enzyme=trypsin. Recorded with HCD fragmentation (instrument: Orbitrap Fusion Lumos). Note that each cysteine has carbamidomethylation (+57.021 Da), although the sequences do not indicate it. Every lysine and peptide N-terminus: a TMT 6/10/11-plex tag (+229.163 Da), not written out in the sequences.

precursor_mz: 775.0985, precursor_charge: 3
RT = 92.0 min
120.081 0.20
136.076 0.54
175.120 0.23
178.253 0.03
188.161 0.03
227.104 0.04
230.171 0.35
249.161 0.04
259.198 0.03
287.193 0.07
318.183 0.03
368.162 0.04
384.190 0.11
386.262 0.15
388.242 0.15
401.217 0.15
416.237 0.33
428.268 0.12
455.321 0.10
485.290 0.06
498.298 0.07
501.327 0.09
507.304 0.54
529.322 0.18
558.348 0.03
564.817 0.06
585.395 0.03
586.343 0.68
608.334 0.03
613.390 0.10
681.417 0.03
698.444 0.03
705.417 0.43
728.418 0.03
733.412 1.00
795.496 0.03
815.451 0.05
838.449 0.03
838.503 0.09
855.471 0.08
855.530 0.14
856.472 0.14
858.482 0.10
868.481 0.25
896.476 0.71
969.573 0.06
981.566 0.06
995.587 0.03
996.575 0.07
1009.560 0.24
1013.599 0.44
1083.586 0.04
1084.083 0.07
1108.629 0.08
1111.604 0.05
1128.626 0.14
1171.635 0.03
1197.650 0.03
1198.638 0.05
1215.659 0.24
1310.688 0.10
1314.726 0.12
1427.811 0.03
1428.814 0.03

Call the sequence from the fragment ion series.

The precursor ion (m/z 775.0985, charge 3+) has a neutral mass of 2322.274 Da.

y series read C-terminus first; origin at water plus a proton (19.018):
y1 175.120: +156.102 = R
y3 401.217: +226.097 = a gap (could be E + P, in either order)
y5 855.530: +454.313 = a gap (could be K(+229.16) + P, in either order)
y7 1013.599: +158.069 = a gap (could be A + S, or G + T, in either order)
y8 1128.626: +115.027 = maybe D
y9 1215.659: +87.033 = S
y10 1314.726: +99.067 = V
y11 1427.811: +113.085 = L/I
The gap from the last y ion to the whole peptide (MH+) is 895.47, which corresponds to an unassigned stretch

The b-ion series, read from the N-terminus, with a start of 1.007 (one proton):
b1 287.193: +286.186 = G with the terminal +229.16
b2 416.237: +129.044 = E
b3 529.322: +113.085 = L/I
b4 586.343: +57.021 = G
b5 733.412: +147.069 = F
b6 896.476: +163.064 = Y
b7 1009.560: +113.084 = L/I
b8 1108.629: +99.069 = V
b10 1310.688: +202.059 = a gap (could be A + M, or D + S, in either order)

The steps fix GELGFYLVS{115.027}{158.069}{454.313}{226.097}R, where a mass stands for residues that they leave open. L = Leu or Ile.

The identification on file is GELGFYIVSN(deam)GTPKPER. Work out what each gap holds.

Gap 115.027 -> N(deam) (115.027)
Gap 158.069 -> GT (158.069)
Gap 454.313 -> PK(tmt) (454.311)
Gap 226.097 -> PE (226.095)
The peptide's calculated mass is 2322.263 Da.

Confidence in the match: 99%
Marked peaks: 120.081: Imm-F, 136.076: Imm-Y, 175.120: y1, 227.104: internal PE, 230.171: whole tag, 259.198: a1, 287.193: b1, 318.183: internal LGF, 368.162: internal GFY, 384.190: y3-17, 388.242: a2, 401.217: y3, 416.237: b2, 428.268: y5^2, 455.321: internal PK, 498.298: y7-18^2, 501.327: a3, 507.304: y7^2, 529.322: b3, 558.348: a4, 564.817: y8^2, 586.343: b4, 608.334: y9^2, 613.390: internal GTPK, 681.417: internal PKPE, 705.417: a5, 733.412: b5, 838.503: y5-17, 855.530: y5, 868.481: a6, 896.476: b6, 981.566: a7, 995.587: y7-18, 996.575: y7-17, 1009.560: b7, 1013.599: y7, 1108.629: b8, 1111.604: y8-17, 1128.626: y8, 1197.650: y9-18, 1198.638: y9-17, 1215.659: y9, 1310.688: b10, 1314.726: y10, 1427.811: y11, 1428.814: y11 13C